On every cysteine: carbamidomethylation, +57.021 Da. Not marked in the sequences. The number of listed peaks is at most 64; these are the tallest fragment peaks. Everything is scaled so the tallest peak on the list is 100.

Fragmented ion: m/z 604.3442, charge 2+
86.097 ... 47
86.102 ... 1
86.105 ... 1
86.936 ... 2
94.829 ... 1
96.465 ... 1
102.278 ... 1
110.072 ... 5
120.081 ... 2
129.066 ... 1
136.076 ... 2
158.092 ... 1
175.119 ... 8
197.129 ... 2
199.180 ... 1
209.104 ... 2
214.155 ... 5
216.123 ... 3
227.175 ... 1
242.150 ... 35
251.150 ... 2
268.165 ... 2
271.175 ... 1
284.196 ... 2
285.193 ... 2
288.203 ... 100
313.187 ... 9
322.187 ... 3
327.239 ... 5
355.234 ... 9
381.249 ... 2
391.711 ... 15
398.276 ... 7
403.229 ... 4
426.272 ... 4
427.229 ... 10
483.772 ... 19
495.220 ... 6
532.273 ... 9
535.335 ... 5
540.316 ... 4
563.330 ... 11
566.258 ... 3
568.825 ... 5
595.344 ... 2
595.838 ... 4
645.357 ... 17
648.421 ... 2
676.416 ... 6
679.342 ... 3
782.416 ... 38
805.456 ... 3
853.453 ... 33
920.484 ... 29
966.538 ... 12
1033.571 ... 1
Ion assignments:
175.119 → y1
288.203 → y2
403.229 → y3
532.273 → y4
645.357 → y5
782.416 → y6
391.711 → y6++
853.453 → y7
427.229 → y7++
966.538 → y8
483.772 → y8++
540.316 → y9++
568.825 → y10++
129.066 → b2
242.150 → b3
355.234 → b4
426.272 → b5
563.330 → b6
676.416 → b7
805.456 → b8
920.484 → b9
1033.571 → b10
158.092 → y1-NH3
271.175 → y2-NH3
214.155 → a3
327.239 → a4
398.276 → a5
535.335 → a6
648.421 → a7
595.344 → parent-H2O++
199.180 → int IL-CO
209.104 → int AH
227.175 → int IL
251.150 → int HL
284.196 → int GIL
322.187 → int LAH
495.220 → int HLED
86.097 → immonium L/I
110.072 → immonium H
Best match: AGILAHLEDLR
How sure: near certain, 99%
Elemental formula: C53H90N16O16; Calculated monoisotopic mass: 1206.6721 Da; Matched intensity: 92%; Backbone bonds with an ion: 10 of 10; Taxon: Pristionchus pacificus; Residues whose order the peaks leave open: none

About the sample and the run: The study covers Caenorhabditis briggsae and Pristionchus pacificus. Gravid adult lysate immunoprecipitation; short SDS-PAGE run, in-gel trypsin digestion, StageTip desalting; nano-LC C18 94 min gradient on Q Exactive Plus, top 10 data-dependent acquisition, label-free quantification with MaxQuant. Sample details: material: whole animals (gravid adults); genotype: wild type; treatment: IgG control (rabbit IgG); time: adult; extract: immunoprecipitation. Cleavage enzyme: trypsin. Instrument = Q Exactive Plus; fragmentation = HCD.